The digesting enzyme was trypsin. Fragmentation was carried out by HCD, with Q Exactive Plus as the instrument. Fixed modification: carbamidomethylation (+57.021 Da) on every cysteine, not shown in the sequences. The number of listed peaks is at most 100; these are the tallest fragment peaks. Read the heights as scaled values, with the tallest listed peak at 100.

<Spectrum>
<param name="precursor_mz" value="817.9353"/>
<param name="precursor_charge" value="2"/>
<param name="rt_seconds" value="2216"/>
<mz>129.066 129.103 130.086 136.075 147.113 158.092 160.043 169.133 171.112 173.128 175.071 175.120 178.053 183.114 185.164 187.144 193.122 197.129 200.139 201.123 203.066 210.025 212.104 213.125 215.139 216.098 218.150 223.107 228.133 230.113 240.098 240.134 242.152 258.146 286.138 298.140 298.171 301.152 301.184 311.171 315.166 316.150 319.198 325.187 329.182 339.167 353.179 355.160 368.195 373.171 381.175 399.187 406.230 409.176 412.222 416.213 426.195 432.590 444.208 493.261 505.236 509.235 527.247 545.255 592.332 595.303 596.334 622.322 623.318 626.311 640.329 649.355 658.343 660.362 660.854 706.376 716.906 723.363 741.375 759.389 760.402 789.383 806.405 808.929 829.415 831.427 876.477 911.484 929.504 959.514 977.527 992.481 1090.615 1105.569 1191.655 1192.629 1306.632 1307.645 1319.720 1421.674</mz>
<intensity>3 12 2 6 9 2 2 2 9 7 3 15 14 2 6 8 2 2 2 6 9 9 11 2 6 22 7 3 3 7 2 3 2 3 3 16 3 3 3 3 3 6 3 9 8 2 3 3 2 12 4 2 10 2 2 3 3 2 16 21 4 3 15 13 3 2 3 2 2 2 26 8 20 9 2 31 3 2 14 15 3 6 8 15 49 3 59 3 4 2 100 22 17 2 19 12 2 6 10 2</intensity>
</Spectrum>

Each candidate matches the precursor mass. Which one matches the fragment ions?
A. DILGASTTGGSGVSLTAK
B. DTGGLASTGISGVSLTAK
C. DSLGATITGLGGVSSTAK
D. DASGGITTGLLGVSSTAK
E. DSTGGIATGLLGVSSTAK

Result: C, DSLGATITGLGGVSSTAK. How many b and y ions does each candidate match? 7 for A, 6 for B, 24 for C, 7 for D and 9 for E.

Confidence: confident
Assignments:
* 129.066 = int(GA)
* 129.103 = y1-H2O
* 130.086 = y1-NH3
* 147.113 = y1
* 171.112 = int(LG)
* 175.071 = a2
* 187.144 = int(TI-CO)
* 197.129 = int(TI-H2O)
* 200.139 = y2-H2O
* 201.123 = y2-NH3
* 203.066 = b2
* 212.104 = int(GAT-H2O)
* 215.139 = int(TI)
* 218.150 = y2
* 228.133 = int(GLG)
* 230.113 = int(GAT)
* 240.134 = int(SLG-H2O)
* 242.152 = int(LGA)
* 258.146 = int(SLG)
* 298.140 = b3-H2O
* 301.152 = int(GGVS)
* 301.184 = y3-H2O
* 316.150 = b3
* 319.198 = y3
* 329.182 = int(SLGA)
* 355.160 = b4-H2O
* 373.171 = b4
* 406.230 = y4
* 416.213 = a5
* 426.195 = b5-H2O
* 444.208 = b5
* 493.261 = y5
* 527.247 = b6-H2O
* 545.255 = b6
* 592.332 = y6
* 596.334 = y13++
* 640.329 = b7-H2O
* 649.355 = y7
* 658.343 = b7
* 660.362 = y15++
* 706.376 = y8
* 716.906 = y16++
* 741.375 = b8-H2O
* 759.389 = b8
* 808.929 = p-H2O++
* 876.477 = y10
* 911.484 = b10-H2O
* 929.504 = b10
* 959.514 = y11-H2O
* 977.527 = y11
* 1090.615 = y12
* 1191.655 = y13
* 1319.720 = y15